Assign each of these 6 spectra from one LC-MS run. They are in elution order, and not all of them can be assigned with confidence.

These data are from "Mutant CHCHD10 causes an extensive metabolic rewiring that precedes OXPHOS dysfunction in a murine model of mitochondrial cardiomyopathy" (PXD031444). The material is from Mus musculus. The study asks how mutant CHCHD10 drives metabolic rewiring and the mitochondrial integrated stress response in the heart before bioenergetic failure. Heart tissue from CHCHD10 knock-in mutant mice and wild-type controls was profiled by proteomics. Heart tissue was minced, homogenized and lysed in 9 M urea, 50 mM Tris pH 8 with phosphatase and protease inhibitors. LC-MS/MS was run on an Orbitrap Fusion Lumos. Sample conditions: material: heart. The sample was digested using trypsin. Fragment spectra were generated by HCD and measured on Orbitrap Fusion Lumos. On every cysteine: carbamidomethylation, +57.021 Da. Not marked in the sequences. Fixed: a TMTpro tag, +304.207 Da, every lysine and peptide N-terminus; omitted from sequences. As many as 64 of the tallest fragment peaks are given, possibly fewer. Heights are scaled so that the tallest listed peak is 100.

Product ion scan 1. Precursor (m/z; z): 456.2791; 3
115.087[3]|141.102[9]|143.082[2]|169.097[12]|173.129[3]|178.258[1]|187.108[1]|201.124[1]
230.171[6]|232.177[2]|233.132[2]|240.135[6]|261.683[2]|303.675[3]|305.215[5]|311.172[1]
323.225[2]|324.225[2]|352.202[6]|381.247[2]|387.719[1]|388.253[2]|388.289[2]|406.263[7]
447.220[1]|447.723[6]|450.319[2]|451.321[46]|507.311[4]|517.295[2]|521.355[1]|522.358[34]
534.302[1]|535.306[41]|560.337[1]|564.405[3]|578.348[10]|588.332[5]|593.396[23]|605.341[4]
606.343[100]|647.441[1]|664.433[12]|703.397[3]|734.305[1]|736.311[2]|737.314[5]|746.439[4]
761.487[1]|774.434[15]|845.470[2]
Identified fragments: 115.087 [internal-AA-28], 141.102 [internal-AP-28], 143.082 [internal-AA], 169.097 [internal-AP], 240.135 [internal-APA], 261.683 [y2^2+], 305.215 [intact tag], 311.172 [internal-APAA], 381.247 [y5^2+], 406.263 [b1], 451.321 [y1], 507.311 [a2], 517.295 [b2-18], 522.358 [y2], 535.306 [b2], 578.348 [a3], 588.332 [b3-18], 593.396 [y3], 606.343 [b3], 664.433 [y4], 703.397 [b4], 746.439 [a5], 761.487 [y5], 774.434 [b5], 845.470 [b6]
Suggested sequence: TEAPAAAK
How sure: 99%
Organism: Mus musculus

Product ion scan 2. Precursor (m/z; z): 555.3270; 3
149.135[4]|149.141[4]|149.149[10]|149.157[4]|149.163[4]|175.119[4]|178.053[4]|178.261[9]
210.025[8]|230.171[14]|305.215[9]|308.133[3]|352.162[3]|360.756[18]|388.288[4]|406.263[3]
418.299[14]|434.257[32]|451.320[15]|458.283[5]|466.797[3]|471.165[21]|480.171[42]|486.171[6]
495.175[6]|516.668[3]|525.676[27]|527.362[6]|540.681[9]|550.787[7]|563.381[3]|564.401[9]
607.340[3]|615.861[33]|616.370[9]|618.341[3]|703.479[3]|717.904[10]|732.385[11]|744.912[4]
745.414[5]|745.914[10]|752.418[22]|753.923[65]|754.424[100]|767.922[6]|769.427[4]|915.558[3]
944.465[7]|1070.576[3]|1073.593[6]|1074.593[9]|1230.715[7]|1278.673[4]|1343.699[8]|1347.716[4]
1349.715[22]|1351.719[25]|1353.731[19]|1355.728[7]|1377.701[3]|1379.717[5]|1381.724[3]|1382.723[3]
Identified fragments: 305.215 [intact tag], 360.756 [y3^2+], 406.263 [a1], 434.257 [b1], 451.320 [y1], 458.283 [y5-17^2+], 466.797 [y5^2+], 550.787 [b7^2+], 564.401 [y2], 615.861 [y8^2+], 618.341 [b3], 703.479 [y3-17], 732.385 [b4], 915.558 [y5-17], 944.465 [b6], 1230.715 [y8]
Suggested sequence: EPSNPDRLK
How sure: 99%
Organism: Mus musculus

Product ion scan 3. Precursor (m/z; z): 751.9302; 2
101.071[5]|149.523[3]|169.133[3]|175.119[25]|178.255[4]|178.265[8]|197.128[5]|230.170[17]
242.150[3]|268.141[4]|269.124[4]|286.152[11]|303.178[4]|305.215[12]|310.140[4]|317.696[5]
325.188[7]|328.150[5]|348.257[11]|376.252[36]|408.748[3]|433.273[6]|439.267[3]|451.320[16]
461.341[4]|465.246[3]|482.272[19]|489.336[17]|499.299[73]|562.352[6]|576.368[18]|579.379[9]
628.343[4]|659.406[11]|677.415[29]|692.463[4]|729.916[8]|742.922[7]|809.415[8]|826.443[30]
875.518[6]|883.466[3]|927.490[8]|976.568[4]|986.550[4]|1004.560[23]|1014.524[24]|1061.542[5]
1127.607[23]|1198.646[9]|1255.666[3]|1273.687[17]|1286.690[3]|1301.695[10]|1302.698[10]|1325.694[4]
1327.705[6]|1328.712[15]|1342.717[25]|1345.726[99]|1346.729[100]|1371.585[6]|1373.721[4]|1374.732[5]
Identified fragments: 101.071 [immonium Q], 169.133 [internal-PV-28], 175.119 [y1], 197.128 [internal-PV], 286.152 [y2-17], 303.178 [y2], 305.215 [intact tag], 310.140 [internal-PTE-18], 325.188 [internal-PVQ], 328.150 [internal-PTE], 348.257 [a1], 376.252 [b1], 461.341 [a2], 482.272 [y4-17], 489.336 [b2], 499.299 [y4], 576.368 [b3], 628.343 [y5], 659.406 [b4-18], 677.415 [b4], 742.922 [prec-18^2+], 809.415 [y7-17], 826.443 [y7], 875.518 [b6], 927.490 [y8], 976.568 [a7], 986.550 [b7-18], 1004.560 [b7], 1014.524 [y9], 1127.607 [y10]
Suggested sequence: ALSTPTEPVQR
How sure: 99%
Organism: Mus musculus

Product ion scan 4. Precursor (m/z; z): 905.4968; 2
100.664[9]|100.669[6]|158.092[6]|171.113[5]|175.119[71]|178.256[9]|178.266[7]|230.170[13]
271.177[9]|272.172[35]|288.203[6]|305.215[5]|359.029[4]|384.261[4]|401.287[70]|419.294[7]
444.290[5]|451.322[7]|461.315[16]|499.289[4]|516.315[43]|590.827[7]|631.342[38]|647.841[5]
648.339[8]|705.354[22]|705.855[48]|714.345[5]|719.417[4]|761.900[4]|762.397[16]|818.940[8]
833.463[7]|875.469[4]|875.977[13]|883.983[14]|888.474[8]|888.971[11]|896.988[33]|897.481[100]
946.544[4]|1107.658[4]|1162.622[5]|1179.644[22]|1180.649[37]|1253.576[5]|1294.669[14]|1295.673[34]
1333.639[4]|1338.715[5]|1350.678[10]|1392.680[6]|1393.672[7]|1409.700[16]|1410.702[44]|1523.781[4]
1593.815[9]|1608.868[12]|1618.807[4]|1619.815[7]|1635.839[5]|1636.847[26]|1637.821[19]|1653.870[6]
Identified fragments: 158.092 [y1-17], 175.119 [y1], 271.177 [y2-17], 288.203 [y2], 305.215 [intact tag], 384.261 [y3-17], 401.287 [y3], 461.315 [b1], 499.289 [y4-17], 516.315 [y4], 631.342 [y5], 647.841 [b8^2+], 648.339 [b8^2+ isotope], 705.354 [b9^2+], 719.417 [b3-17], 761.900 [b10^2+], 833.463 [b4-17], 896.988 [prec-17^2+], 946.544 [b5-17], 1162.622 [b7-17], 1179.644 [b7], 1294.669 [b8], 1392.680 [b9-17], 1393.672 [b9-17 isotope], 1409.700 [b9]
Suggested sequence: RQFNLTDDDLLR
How sure: 99%

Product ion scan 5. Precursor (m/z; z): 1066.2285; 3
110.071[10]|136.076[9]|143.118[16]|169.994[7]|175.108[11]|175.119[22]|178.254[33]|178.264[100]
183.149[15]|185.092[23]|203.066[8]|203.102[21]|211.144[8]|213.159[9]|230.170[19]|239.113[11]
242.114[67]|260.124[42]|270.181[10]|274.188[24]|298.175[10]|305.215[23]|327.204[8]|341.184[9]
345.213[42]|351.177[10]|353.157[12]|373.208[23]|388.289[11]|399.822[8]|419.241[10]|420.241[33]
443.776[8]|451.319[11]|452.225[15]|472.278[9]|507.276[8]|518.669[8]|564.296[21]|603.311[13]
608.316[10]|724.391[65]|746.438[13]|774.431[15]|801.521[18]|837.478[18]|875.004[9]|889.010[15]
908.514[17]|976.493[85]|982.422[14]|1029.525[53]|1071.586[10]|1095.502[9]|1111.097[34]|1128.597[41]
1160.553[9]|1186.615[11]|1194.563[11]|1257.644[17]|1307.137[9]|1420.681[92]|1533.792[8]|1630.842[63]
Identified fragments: 136.076 [immonium Y], 175.119 [y1], 242.114 [internal-SGP], 274.188 [y2], 298.175 [internal-PLS], 305.215 [intact tag], 420.241 [b1], 507.276 [b2], 564.296 [b3], 603.311 [y5], 746.438 [a5], 774.431 [b5], 801.521 [internal-PITGK], 889.010 [b12^2+], 976.493 [b7], 1029.525 [y9], 1111.097 [y17^2+], 1160.553 [y10], 1420.681 [y12]
Suggested sequence: DSGPLSDPITGKPYMPLSEAEEVR
How sure: 99%

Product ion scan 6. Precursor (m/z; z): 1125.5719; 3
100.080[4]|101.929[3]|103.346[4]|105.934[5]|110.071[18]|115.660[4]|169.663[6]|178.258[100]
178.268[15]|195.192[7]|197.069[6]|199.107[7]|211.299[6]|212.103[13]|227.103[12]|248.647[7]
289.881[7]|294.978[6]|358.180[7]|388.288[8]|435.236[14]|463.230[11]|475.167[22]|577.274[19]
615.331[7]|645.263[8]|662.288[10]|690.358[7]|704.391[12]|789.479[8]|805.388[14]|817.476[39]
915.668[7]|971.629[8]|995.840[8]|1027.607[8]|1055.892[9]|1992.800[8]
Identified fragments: 475.167 [y4], 704.391 [b4], 789.479 [a5], 817.476 [b5], 1027.607 [b7]
Suggested sequence: EVNGLPIM[+15.9949]ESNYFDPSKIQLPEDD
How sure: 60%